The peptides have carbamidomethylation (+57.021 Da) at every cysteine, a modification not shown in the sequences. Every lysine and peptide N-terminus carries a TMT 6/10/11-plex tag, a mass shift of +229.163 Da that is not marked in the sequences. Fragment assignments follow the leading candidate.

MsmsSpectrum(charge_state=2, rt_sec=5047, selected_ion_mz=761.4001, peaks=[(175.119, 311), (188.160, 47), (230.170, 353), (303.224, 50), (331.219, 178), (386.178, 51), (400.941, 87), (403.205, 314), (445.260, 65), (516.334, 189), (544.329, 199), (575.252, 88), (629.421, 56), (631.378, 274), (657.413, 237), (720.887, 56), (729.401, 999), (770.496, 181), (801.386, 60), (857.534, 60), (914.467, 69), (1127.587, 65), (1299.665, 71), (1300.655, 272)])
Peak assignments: y1 +R 175.12; y3 +NN 403.21; b1 +T 331.22; b2 +N 445.26; b3 +V 544.33; b4 +I 657.41; b5 +L 770.50; b6 +S 857.53; y3-NH3 386.18; y7-CH4SO 801.39; y8-CH4SO 914.47; y10-CH4SO 1127.59; a1 303.22; a3 516.33; a4 629.42; precursor-CH4SO++ 729.40; tag ion 230.17
Interpretation: TNVILSM[Oxidation]DNNR (firm, 99%)
PTMs: oxidation on M7
Formula: C59[13C]4H109N18[15N]O22S
Calculated mass: 1520.7820 Da
Matched intensity: 79%
Bond coverage: 8 of 10
Measured neutral mass: 1520.786 Da

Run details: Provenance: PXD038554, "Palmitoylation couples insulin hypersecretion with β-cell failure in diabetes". The sample was taken from Mus musculus. The digesting enzyme was trypsin. The instrument used was Q Exactive HF.